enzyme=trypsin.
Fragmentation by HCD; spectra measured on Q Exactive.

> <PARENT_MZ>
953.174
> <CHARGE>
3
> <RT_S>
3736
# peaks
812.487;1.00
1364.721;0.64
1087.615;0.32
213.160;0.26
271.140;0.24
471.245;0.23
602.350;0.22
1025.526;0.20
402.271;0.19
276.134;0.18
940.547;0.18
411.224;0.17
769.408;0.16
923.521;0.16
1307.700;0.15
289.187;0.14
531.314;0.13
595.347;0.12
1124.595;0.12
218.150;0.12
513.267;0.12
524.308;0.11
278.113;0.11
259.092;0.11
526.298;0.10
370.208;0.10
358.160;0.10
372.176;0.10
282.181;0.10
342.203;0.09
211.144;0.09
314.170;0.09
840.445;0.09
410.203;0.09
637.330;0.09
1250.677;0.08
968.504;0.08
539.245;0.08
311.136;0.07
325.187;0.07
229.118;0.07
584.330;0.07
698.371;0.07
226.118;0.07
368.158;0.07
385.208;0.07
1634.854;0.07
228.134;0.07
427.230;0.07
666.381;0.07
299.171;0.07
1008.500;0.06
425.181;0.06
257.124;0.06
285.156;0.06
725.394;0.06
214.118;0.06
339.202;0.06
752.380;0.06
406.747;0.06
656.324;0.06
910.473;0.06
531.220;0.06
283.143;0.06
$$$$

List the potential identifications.
IVEELNAAQGVVGNVGGYFQPIAELAAK
Posterior probability: 99%

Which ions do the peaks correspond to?
y2 218.150, y3 289.187, y4 402.271, y5 531.314, y6 602.350, y8 812.487, y8^2+ 406.747, y9 940.547, y10 1087.615, y11 1250.677, y12 1307.700, y13 1364.721, y16 1634.854, b2 213.160, b3 342.203, b4 471.245, b5 584.330, b6 698.371, b7 769.408, b8 840.445, b9 968.504, b10 1025.526, b11 1124.595, y9-NH3 923.521, b7-NH3 752.380, b10-NH3 1008.500, internal-PI 211.144, internal-NV 214.118, internal-QP 226.118, internal-LN 228.134, internal-VE 229.118, internal-NAA 257.124, internal-EE 259.092, internal-AAQ 271.140, internal-FQ 276.134, internal-GGY 278.113, internal-PIA 282.181, internal-QGV 285.156, internal-LNA 299.171, internal-IAE 314.170, internal-QPI 339.202, internal-VEE 358.160, internal-GYF 368.158, internal-LNAA 370.208, internal-EEL 372.176, internal-AELA 385.208, internal-PIAE 411.224, internal-GGYF 425.181, internal-PIAEL 524.308, internal-PIAELA 595.347

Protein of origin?
Isocitrate dehydrogenase [NADP] (icd, B6EIM0), residues 700 to 727.

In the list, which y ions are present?
y2, y3, y4, y5, y6, y8, y9, y10, y11, y12, y13 and y16.